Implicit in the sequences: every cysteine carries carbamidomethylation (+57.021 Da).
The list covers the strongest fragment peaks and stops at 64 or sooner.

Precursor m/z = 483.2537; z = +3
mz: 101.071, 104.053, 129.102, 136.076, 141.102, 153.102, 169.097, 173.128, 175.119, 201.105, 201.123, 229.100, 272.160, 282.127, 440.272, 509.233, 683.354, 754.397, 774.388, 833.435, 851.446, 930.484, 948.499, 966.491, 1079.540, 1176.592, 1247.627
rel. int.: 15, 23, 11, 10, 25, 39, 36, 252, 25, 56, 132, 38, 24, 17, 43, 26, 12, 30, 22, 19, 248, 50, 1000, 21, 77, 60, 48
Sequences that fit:
* TVAPMPPAQDHKR	very strong, 99%
Formula: C62H102N20O18S; Calculated monoisotopic mass: 1446.7402 Da; Matched intensity: 95%; Bonds covered: 9 of 12; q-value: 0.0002; Observed mass: 1446.739 Da; Stretches of unproven order: T1-V2, Q9-D10, H11-K12
Assigned peaks: y8 = 948.50, a2 = 173.13, y7 = 851.45, b2 = 201.12, y9 = 1079.54, y10 = 1176.59, int. PM-CO = 201.11, y8-H2O = 930.48, y11 = 1247.63, y3 = 440.27, int. PM = 229.10, int. AP = 169.10, y6 = 754.40, int. PPAQD = 509.23, y1 = 175.12, int. AP-CO = 141.10, b3 = 272.16, imm M = 104.05, y7-H2O = 833.44, imm Q = 101.07, y5 = 683.35

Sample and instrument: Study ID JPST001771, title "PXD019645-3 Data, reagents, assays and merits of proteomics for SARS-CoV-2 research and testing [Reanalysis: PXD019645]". Cell lysates digested, peptides fractionated into many fractions (possibly stable isotope labelled), analysed by LC-MS/MS on an Orbitrap Fusion Lumos; reanalysed with MaxQuant. The sample: material: cells. Protease for the digest: trypsin. Spectrometer: Orbitrap Fusion Lumos.